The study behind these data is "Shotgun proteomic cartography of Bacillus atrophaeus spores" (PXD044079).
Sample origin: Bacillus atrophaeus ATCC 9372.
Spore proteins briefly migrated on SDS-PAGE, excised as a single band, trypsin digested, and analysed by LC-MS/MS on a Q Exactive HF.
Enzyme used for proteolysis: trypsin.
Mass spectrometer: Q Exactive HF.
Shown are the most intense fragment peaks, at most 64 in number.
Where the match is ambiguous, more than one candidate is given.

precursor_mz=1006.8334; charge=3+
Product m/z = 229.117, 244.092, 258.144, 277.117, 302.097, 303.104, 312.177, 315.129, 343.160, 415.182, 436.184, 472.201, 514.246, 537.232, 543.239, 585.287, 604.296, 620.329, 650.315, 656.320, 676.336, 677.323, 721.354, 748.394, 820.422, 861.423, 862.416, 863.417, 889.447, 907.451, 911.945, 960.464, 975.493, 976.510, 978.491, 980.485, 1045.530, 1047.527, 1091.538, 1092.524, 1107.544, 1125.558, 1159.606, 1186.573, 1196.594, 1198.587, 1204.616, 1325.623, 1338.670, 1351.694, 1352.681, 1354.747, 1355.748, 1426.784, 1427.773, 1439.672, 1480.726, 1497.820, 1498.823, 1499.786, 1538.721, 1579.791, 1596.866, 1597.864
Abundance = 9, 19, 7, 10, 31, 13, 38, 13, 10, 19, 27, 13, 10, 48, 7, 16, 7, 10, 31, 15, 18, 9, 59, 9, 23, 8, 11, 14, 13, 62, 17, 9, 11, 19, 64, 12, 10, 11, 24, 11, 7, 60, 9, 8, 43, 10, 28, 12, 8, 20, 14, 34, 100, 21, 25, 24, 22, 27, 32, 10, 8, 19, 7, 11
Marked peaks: 436.18 y3 +C[+57.0215]EK; 537.23 y4 +T; 650.32 y5 +L; 721.35 y6 +A; 820.42 y7 +V; 907.45 y8 +S; 978.49 y9 +A; 1125.56 y10 +F; 1196.59 y11 +A; 1325.62 y12 +E; 1439.67 y13 +N; 1538.72 y14 +V; 620.33 b6; 748.39 b7 +Q; 863.42 b8 +D; 976.51 b9 +I; 1091.54 b10 +D; 1204.62 b11 +L; 1351.69 b12 +F; 676.34 b12^2+; 1480.73 b13 +E; 1579.79 b14 +V; 911.95 b16^2+ +NE; 258.14 y2-H2O; 889.45 y8-H2O; 960.46 y9-H2O; 1107.54 y10-H2O; 1047.53 b19-H2O^2+; 229.12 int. DI; 244.09 int. QD; 277.12 int. FE; 315.13 int. NEA; 343.16 int. VQD; 472.20 int. QDID
Call: KTGFSVQDIDLFEVNEAFASVALTC[+57.0215]EK
Reliability: 99%
Chemical formula: C134H208N32O45S
Calculated monoisotopic mass: 3017.4692 Da
Share of listed intensity explained: 59%
Cleavages seen: 19 of 26
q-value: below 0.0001
Source protein: acetyl-CoA C-acetyltransferase (BATR1942_10390, A0ABM5LYN8)
Protein's organism: Bacillus atrophaeus
Neutral mass: 3017.478 Da
Order not fixed by the main ion series: K1-V6, C25-K27
Probably co-isolated: DGEIVAAPVLALSLSFDHR, 2+, precursor 1005.54. Ions: 302.10 b3; 312.18 y2; 415.18 b4; 514.25 b5; 585.29 b6; 656.32 b7; 861.42 y7; 1354.75 y12